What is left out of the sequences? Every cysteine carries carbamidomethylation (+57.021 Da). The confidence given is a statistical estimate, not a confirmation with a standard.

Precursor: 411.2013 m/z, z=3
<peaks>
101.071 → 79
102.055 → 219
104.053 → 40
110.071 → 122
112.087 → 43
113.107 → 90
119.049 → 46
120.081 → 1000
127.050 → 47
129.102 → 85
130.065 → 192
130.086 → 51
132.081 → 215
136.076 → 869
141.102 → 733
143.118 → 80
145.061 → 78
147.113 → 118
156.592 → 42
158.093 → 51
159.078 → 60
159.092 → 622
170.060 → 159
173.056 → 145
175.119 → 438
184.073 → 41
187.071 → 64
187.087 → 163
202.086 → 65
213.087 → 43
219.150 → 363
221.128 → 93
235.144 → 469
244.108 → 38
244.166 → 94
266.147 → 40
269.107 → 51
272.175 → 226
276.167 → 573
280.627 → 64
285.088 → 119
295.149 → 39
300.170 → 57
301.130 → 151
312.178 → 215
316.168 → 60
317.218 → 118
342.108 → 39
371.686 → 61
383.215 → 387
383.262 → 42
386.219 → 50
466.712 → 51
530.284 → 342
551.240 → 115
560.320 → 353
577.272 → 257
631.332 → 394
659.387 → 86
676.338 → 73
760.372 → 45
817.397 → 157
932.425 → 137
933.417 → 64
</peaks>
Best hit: LWDGETFAHR
Estimated confidence: 0.98
PTMs: none
Molecular formula: C56H78N16O16
Calculated monoisotopic mass: 1230.5782 Da
Matched intensity: 42%
Bond coverage: 8 of 9
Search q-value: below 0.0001
Taxon: Chlamydomonas reinhardtii
Observed mass: 1230.582 Da
Interpreted peaks: Imm-F (120.081); Imm-W (159.092); y1 (175.119); y5 (631.332); y3 (383.215); y4 (530.284); a2 (272.175); Imm-E (102.055); y2 (312.178); y7 (817.397); y8 (932.425); Imm-H (110.071); y9-NH3++ (551.240); y6-H2O++ (371.686); y5++ (316.168); b2 (300.170); y1-NH3 (158.093); y8++ (466.712); y6 (760.372); Imm-R-NH3 (112.087); y2++ (156.592); y2-NH3 (295.149)

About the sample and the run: The sample was taken from Chlamydomonas reinhardtii. Sample details: strain: 21gr (CC-1690, mt+); genotype: wild type; material: cilia. Proteins were digested with trypsin. The instrument was Q Exactive HF, and the fragmentation method was HCD.